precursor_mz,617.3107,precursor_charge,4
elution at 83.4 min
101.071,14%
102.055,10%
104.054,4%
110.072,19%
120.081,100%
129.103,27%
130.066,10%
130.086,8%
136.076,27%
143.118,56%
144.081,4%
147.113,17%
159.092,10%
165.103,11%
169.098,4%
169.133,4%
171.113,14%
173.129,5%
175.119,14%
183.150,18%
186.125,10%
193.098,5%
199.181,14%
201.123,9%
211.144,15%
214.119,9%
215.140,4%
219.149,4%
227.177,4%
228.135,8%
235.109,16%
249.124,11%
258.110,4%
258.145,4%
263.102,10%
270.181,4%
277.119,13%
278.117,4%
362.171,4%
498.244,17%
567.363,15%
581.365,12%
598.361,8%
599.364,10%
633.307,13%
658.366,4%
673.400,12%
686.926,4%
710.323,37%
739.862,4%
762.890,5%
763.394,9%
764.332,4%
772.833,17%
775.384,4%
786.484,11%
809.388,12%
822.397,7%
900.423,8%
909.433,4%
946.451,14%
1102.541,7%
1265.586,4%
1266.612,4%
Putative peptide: GLVDFVQEVNVYGVHVPDHEGR picked at isotope +1, probability 0.90
PTMs: none | Monoisotopic mass: 2464.2135 Da | Backbone bonds with an ion: 10 of 21 | From protein: Long-chain fatty acid transport protein 2 (SLC27A2, O14975) | Location: 502-523 | Observed mass: 2465.214 Da (M+1 peak) | Order not fixed by the main ion series: G1-L2, D4-V9, N10-V11, G13-V14, P17-D18, H19-G21
Annotation:
120.08: imm(F)
143.12: a2
710.32: y6
136.08: imm(Y)
110.07: imm(H)
498.24: y4
235.11: internal DF-CO
175.12: y1
946.45: y8
171.11: b2
101.07: imm(Q)
633.31: y11^2
809.39: y7
102.06: imm(E)
186.13: internal VN-CO
263.10: internal DF
214.12: internal VN
228.14: internal VQ
1102.54: y10
362.17: internal VDF
739.86: y13^2
270.18: b3
258.11: internal QE
909.43: y16-NH3^2

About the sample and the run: Sample: Homo sapiens. Recorded for this sample: material: liver tissue; method: LC-MS/MS, Q Exactive HF. Ions fragmented via HCD.